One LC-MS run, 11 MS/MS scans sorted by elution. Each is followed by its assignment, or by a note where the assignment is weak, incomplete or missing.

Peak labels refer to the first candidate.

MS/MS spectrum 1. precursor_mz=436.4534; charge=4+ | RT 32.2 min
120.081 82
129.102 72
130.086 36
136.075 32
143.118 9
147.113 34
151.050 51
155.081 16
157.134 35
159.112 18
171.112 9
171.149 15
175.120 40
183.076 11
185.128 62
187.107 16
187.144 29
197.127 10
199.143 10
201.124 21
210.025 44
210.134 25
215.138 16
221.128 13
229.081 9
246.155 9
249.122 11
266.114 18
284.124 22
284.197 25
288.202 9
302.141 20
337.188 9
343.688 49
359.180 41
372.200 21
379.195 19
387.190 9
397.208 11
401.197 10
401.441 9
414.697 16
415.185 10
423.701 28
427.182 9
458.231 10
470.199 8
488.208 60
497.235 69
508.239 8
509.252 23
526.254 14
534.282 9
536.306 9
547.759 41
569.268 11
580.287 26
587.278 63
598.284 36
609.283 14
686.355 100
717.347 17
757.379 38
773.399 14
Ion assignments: none made
Best candidate: unassigned

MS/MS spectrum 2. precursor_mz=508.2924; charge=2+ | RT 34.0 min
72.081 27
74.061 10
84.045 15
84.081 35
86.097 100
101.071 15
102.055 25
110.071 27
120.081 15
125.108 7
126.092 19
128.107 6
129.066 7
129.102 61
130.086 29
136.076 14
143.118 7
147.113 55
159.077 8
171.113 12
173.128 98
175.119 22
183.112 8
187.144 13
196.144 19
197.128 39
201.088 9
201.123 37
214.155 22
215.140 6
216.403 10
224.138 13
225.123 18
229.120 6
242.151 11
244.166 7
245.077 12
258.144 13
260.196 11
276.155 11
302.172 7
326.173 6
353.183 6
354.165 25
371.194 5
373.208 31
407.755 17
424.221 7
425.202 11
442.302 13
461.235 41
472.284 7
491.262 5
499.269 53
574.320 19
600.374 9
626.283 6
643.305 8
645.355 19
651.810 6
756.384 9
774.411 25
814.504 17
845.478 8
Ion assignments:
| m/z | ion |
|---|---|
| 147.11 | y1+ |
| 260.20 | y2+ |
| 244.17 | y4++ |
| 845.48 | y8+ |
| 171.11 | b1+ |
| 242.15 | b2+ |
| 643.31 | b6+ |
| 756.38 | b7+ |
| 129.10 | y1-H2O+ |
| 130.09 | y1-NH3+ |
| 224.14 | b2-H2O+ |
| 225.12 | b2-NH3+ |
| 326.17 | b3-NH3+ |
| 626.28 | b6-NH3+ |
| 143.12 | a1+ |
| 214.16 | a2+ |
| 74.06 | imm. T |
| 84.08 | imm. K-NH3 |
| 86.10 | imm. L/I |
Best candidate: [+42.0106]-KATADNLIK
ID confidence: 0.90
Lower-ranked matches: none close
Calculated monoisotopic mass: 1014.5710 Da
Precursor mass error: -0.7 ppm
Protein: Enoyl-CoA delta isomerase 1, mitochondrial (Eci1, P42125)
Species: Mus musculus

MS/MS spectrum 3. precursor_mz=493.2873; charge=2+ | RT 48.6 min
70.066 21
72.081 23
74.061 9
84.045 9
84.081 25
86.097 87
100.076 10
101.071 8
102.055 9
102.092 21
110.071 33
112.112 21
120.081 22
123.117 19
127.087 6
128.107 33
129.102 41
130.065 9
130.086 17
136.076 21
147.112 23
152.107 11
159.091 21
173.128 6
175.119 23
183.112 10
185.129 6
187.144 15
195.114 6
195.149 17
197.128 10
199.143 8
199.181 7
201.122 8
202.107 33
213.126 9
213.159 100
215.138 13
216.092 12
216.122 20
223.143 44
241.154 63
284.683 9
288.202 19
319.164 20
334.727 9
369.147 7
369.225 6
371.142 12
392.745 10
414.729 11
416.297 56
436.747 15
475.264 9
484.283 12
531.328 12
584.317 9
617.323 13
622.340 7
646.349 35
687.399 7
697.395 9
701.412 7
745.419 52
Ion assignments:
| m/z | ion |
|---|---|
| 147.11 | y1+ |
| 416.30 | y3+ |
| 531.33 | y4+ |
| 646.35 | y5+ |
| 745.42 | y6+ |
| 241.15 | b2+ |
| 129.10 | y1-H2O+ |
| 130.09 | y1-NH3+ |
| 414.73 | y7-H2O++ |
| 223.14 | b2-H2O+ |
| 112.11 | a1+ |
| 213.16 | a2+ |
| 484.28 | p-H2O++ |
| 173.13 | int TV-CO |
| 183.11 | int TV-H2O |
| 201.12 | int TV |
| 72.08 | imm. V |
| 74.06 | imm. T |
| 84.08 | imm. K-NH3 |
| 86.10 | imm. L/I |
Best candidate: [+26.0157]-LTVDDIRK
ID confidence: 0.70
Lower-ranked matches: other (confidence 0.30)

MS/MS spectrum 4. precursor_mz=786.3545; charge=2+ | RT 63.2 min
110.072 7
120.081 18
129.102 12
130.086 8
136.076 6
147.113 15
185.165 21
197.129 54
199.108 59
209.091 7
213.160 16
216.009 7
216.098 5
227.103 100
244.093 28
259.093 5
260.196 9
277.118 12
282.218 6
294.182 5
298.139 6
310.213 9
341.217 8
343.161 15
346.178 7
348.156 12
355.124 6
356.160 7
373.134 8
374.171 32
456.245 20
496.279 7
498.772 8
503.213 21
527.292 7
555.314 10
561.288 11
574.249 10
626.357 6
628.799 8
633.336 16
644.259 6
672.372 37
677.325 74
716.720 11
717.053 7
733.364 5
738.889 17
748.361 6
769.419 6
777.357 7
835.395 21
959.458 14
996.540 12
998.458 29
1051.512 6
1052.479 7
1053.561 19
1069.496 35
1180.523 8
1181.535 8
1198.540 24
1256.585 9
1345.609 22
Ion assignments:
| m/z | ion |
|---|---|
| 147.11 | y1+ |
| 294.18 | y2+ |
| 496.28 | y4+ |
| 633.34 | y5+ |
| 748.36 | y6+ |
| 835.40 | y7+ |
| 998.46 | y8+ |
| 1069.50 | y9+ |
| 1198.54 | y10+ |
| 1345.61 | y11+ |
| 227.10 | b2+ |
| 374.17 | b3+ |
| 503.21 | b4+ |
| 574.25 | b5+ |
| 129.10 | y1-H2O+ |
| 130.09 | y1-NH3+ |
| 1180.52 | y10-H2O+ |
| 209.09 | b2-H2O+ |
| 356.16 | b3-H2O+ |
| 199.11 | a2+ |
| 346.18 | a3+ |
| 777.36 | p-H2O++ |
| 277.12 | int FE |
| 348.16 | int AFE |
| 110.07 | imm. H |
| 120.08 | imm. F |
| 136.08 | imm. Y |
| 1181.54 | y10-H2O+ iso1 |
Best candidate: [+26.0157]-EAFEAYSDHTTFK
ID confidence: 0.85
Lower-ranked matches: other (confidence 0.15)
Calculated monoisotopic mass: 1570.6940 Da
Precursor mass error: +0.3 ppm
Protein: Plexin-B2 (Plxnb2, B2RXS4)
Species: Mus musculus

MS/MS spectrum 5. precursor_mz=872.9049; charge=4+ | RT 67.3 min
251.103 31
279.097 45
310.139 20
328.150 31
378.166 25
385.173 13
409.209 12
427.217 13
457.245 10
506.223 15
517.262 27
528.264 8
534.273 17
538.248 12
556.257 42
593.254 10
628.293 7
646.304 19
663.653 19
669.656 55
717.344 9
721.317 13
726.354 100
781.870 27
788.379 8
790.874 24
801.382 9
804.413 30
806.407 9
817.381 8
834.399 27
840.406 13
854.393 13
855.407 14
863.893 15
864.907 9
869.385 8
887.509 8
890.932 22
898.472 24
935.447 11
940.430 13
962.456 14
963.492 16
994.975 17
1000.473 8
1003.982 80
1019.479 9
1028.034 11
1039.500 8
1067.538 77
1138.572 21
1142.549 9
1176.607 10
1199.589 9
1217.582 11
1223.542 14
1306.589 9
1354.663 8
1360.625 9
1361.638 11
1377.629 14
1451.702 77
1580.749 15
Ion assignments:
| m/z | ion |
|---|---|
| 517.26 | y5+ |
| 646.30 | y6+ |
| 717.34 | y7+ |
| 788.38 | y8+ |
| 279.10 | b2+ |
| 378.17 | b3+ |
| 506.22 | b4+ |
| 593.25 | b5+ |
| 721.32 | b6+ |
| 834.40 | b7+ |
| 962.46 | b8+ |
| 1019.48 | b9+ |
| 1306.59 | b12+ |
| 1377.63 | b13+ |
| 628.29 | y6-H2O+ |
| 251.10 | a2+ |
| 806.41 | a7+ |
| 310.14 | int PET-H2O |
| 328.15 | int PET |
| 385.17 | int PSEA |
| 427.22 | int PETV |
| 556.26 | int PETVE |
Best candidate: DYVQSQLQGSEAAPETVEPSEAPVM[+57.0215]AAEPTGDK
ID confidence: 0.25
Lower-ranked matches: DYVQSQLQGSEAAPETVEPSE[+57.0215]APVMAAEPTGDK (confidence 0.05); other (confidence 0.70)
Localization is not certain.

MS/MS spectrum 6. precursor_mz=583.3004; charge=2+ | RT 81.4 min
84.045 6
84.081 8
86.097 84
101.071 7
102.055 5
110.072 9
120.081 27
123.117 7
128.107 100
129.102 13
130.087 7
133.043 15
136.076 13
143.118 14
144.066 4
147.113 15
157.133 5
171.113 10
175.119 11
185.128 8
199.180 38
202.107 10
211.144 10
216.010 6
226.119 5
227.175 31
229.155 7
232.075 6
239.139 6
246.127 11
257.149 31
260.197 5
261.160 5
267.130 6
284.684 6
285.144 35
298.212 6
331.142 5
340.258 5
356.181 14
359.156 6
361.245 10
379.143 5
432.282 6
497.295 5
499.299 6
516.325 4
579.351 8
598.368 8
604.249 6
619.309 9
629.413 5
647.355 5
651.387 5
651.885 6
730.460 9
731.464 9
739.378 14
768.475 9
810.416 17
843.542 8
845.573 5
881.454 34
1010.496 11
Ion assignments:
| m/z | ion |
|---|---|
| 147.11 | y1+ |
| 260.20 | y2+ |
| 361.25 | y3+ |
| 432.28 | y4+ |
| 579.35 | y5+ |
| 739.38 | y6+ |
| 810.42 | y7+ |
| 881.45 | y8+ |
| 1010.50 | y9+ |
| 285.14 | b2+ |
| 356.18 | b3+ |
| 129.10 | y1-H2O+ |
| 130.09 | y1-NH3+ |
| 267.13 | b2-H2O+ |
| 128.11 | a1+ |
| 257.15 | a2+ |
| 232.08 | int AC[+57.0215] |
| 379.14 | int AC[+57.0215]F |
| 84.05 | imm. E-H2O |
| 84.08 | imm. K-NH3 |
| 86.10 | imm. L/I |
| 102.06 | imm. E |
| 120.08 | imm. F |
| 133.04 | imm. C(cam) |
Best candidate: [+42.0106]-IEAAC[+57.0215]FATIK
ID confidence: 0.85
Lower-ranked matches: other (confidence 0.15)
Calculated monoisotopic mass: 1164.5849 Da
Precursor mass error: +1.2 ppm
Protein: Isocitrate dehydrogenase [NAD] subunit alpha, mitochondrial (Idh3a, Q9D6R2)
Species: Mus musculus

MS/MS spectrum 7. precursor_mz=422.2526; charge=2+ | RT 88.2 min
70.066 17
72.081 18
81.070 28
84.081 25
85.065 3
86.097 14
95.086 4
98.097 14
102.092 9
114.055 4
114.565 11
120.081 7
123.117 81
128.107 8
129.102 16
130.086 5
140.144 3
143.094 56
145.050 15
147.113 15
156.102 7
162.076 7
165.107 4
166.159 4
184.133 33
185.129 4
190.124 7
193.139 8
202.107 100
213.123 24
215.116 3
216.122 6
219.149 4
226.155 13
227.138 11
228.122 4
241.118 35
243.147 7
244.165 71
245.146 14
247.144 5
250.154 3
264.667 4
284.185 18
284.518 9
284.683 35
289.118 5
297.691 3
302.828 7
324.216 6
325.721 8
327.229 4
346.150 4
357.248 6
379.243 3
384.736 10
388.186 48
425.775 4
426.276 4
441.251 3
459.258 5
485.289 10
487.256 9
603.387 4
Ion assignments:
| m/z | ion |
|---|---|
| 147.11 | y1+ |
| 244.17 | y2+ |
| 357.25 | y3+ |
| 603.39 | y5+ |
| 241.12 | b2+ |
| 388.19 | b3+ |
| 487.26 | b4+ |
| 129.10 | y1-H2O+ |
| 130.09 | y1-NH3+ |
| 226.16 | y2-H2O+ |
| 227.14 | y2-NH3+ |
| 98.10 | a1+ |
| 213.12 | a2+ |
| 459.26 | a4+ |
| 70.07 | imm. P |
| 72.08 | imm. V |
| 84.08 | imm. K-NH3 |
| 86.10 | imm. L/I |
| 120.08 | imm. F |
Best candidate: [+26.0157]-VDFVIPK
ID confidence: 0.90
Lower-ranked matches: none close
Calculated monoisotopic mass: 842.4902 Da
Precursor mass error: +0.5 ppm
Protein: Cold shock domain-containing protein E1 (Csde1, Q91W50)
Species: Mus musculus

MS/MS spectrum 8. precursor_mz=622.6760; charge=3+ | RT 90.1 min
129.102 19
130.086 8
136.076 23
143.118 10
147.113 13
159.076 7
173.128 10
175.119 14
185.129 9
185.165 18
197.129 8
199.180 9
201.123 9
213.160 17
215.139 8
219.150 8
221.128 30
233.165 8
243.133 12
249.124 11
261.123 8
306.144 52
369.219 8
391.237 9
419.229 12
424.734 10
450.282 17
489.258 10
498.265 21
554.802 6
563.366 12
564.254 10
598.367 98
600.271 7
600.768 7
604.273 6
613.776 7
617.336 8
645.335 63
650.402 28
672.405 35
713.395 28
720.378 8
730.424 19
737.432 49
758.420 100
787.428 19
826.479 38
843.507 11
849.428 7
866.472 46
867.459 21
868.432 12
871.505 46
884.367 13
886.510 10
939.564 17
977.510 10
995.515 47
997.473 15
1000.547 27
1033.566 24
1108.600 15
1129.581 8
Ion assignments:
| m/z | ion |
|---|---|
| 147.11 | y1+ |
| 450.28 | y3+ |
| 563.37 | y4+ |
| 650.40 | y5+ |
| 737.43 | y6+ |
| 369.22 | y6++ |
| 866.47 | y7+ |
| 995.52 | y8+ |
| 1108.60 | y9+ |
| 554.80 | y9++ |
| 498.27 | b4+ |
| 645.34 | b5+ |
| 758.42 | b6+ |
| 871.51 | b7+ |
| 1000.55 | b8+ |
| 1129.58 | b9+ |
| 129.10 | y1-H2O+ |
| 130.09 | y1-NH3+ |
| 424.73 | y7-H2O++ |
| 977.51 | y8-H2O+ |
| 489.26 | y8-H2O++ |
| 730.42 | a6+ |
| 843.51 | a7+ |
| 173.13 | int SI-CO |
| 201.12 | int SI |
| 215.14 | int EL-CO |
| 243.13 | int EL |
Best candidate: [+42.0106]-RGELFLLEESSIFRK
ID confidence: 0.30
Lower-ranked matches: other (confidence 0.70)

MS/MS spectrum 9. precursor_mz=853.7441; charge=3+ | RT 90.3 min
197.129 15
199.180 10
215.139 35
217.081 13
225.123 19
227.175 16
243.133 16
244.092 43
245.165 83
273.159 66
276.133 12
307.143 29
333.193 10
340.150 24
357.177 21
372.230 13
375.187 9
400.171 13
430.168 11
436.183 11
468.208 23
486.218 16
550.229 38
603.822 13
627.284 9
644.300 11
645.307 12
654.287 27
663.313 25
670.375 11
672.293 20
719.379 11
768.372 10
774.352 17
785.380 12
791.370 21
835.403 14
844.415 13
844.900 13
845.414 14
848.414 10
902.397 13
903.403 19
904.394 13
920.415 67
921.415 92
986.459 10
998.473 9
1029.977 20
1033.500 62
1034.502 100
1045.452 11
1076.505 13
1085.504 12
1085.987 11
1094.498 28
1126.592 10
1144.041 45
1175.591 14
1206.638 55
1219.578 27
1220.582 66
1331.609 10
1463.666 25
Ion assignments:
| m/z | ion |
|---|---|
| 333.19 | y2+ |
| 670.38 | y5+ |
| 785.38 | y6+ |
| 1033.50 | y8+ |
| 1175.59 | y10+ |
| 986.46 | y17++ |
| 1029.98 | y18++ |
| 1094.50 | y19++ |
| 1144.04 | y20++ |
| 273.16 | b2+ |
| 372.23 | b3+ |
| 768.37 | y6-NH3+ |
| 1085.50 | y19-H2O++ |
| 1085.99 | y19-NH3++ |
| 245.17 | a2+ |
Best candidate: [+26.0157]-VFVESSETVDHQAAFTDSHLWK
ID confidence: 0.35
Lower-ranked matches: other (confidence 0.65)

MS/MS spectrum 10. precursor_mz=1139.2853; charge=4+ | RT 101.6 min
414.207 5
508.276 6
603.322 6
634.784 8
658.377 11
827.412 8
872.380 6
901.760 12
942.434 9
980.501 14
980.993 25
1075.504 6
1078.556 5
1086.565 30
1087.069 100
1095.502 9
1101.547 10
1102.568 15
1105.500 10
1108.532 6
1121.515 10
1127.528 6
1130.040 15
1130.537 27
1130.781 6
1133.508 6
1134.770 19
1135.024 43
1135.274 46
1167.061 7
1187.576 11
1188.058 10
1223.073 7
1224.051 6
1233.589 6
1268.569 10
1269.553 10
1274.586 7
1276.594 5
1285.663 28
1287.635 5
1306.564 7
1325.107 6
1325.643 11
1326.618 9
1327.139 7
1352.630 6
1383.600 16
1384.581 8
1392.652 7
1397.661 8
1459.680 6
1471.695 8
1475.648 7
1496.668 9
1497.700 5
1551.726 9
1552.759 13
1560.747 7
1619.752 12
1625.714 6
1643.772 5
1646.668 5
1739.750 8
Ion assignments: none made
Best candidate: unknown

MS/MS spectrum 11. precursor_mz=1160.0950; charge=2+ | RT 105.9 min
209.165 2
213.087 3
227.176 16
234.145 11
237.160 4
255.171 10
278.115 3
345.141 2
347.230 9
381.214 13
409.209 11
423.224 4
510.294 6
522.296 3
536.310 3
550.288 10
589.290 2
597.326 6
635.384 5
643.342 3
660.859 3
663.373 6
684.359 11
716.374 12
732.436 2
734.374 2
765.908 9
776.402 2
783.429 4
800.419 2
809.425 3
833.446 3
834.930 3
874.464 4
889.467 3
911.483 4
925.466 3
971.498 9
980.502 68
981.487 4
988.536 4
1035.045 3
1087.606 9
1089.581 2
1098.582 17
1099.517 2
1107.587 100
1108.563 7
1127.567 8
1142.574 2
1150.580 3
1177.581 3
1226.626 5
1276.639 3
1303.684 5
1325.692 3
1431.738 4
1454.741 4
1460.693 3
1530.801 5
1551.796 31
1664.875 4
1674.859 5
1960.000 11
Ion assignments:
| m/z | ion |
|---|---|
| 234.15 | y2+ |
| 347.23 | y3+ |
| 510.29 | y4+ |
| 597.33 | y5+ |
| 684.36 | y6+ |
| 783.43 | y7+ |
| 911.48 | y8+ |
| 1325.69 | y11+ |
Best candidate: LVPDMIPEVVWEQVSSYLSK
ID confidence: 0.40
Lower-ranked matches: other (confidence 0.60)

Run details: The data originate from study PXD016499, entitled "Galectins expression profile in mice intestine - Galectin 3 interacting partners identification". Organism: Mus musculus. Sample details: strain: C57BL/6; material: jejunum enterocytes. The enzyme used for digestion was trypsin. The fragments were produced by HCD.